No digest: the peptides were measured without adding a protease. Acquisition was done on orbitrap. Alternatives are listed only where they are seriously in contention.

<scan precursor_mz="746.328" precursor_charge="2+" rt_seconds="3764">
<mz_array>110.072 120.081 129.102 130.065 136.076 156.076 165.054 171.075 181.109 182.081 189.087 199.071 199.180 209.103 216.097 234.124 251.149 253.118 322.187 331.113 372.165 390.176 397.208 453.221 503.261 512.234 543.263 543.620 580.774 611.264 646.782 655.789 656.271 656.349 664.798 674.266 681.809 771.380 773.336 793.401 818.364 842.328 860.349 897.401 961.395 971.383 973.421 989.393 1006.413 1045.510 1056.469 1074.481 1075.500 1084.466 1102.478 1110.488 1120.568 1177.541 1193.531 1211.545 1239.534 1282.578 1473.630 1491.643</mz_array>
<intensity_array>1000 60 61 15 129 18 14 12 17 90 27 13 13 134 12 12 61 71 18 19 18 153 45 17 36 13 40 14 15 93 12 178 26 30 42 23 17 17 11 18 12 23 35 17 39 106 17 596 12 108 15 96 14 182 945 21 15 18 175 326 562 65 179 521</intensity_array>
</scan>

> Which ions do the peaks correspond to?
{"110.072": "imm(H)", "136.076": "imm(Y)", "181.109": "internal-HA-CO", "182.081": "y1", "189.087": "a2", "199.071": "b2-H2O", "209.103": "internal-HA", "251.149": "internal-IH", "253.118": "y2", "322.187": "internal-IHA", "372.165": "y3-H2O", "390.176": "y3", "503.261": "y4", "543.263": "internal-ARWE", "580.774": "y9++", "611.264": "b10-H2O++", "646.782": "b11-H2O++", "655.789": "b11++", "674.266": "b6", "681.809": "y11++", "842.328": "b7-H2O", "860.349": "b7", "961.395": "a8", "971.383": "b8-H2O", "989.393": "b8", "1045.510": "y8", "1074.481": "a9", "1084.466": "b9-H2O", "1102.478": "b9", "1211.545": "a10", "1239.534": "b10", "1491.643": "parent"}

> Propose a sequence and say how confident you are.
ESDDARWEIHAY (very strong, 99%)

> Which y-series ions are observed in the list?
y1, y2, y3, y4, y8, y9 and y11.

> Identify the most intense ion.
The ion imm(H) accounts for m/z 110.072: the immonium ion of histidine.